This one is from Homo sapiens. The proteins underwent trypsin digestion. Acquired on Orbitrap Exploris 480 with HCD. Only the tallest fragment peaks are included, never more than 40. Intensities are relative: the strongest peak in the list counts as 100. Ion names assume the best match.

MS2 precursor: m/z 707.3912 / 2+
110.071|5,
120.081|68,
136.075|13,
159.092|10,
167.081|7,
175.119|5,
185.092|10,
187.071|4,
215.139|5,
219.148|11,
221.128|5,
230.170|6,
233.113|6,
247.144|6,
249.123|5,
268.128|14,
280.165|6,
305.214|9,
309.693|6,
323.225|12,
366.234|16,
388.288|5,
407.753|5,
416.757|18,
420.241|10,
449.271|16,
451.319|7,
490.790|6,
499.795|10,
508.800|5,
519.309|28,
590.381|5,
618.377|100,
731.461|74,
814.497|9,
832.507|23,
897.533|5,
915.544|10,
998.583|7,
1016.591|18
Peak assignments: 233.113: y2, 420.241: b1, 519.309: b2, 618.377: b3, 731.461: b4, 832.507: b5, 814.497: b5-H2O, 915.544: b6-H2O, 1016.591: b7-H2O, 590.381: a3, 215.139: int LT, 219.148: int FV-CO, 221.128: int TF-CO, 247.144: int FV, 249.123: int TF, 120.081: imm F, 305.214: intact tag
Leading candidate: [TMTpro]-DVVLTTTFVD (firm)
Modifications: a TMTpro tag on the N-terminus; Formula: C58[13C]7H105N11[15N]2O21; Mass error: -3.2 ppm; Intensity explained: 66%; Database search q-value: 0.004; Taxon: Homo sapiens; Measured neutral mass: 1412.768 Da; Residues the ladder does not order: T6-F8, V9-D10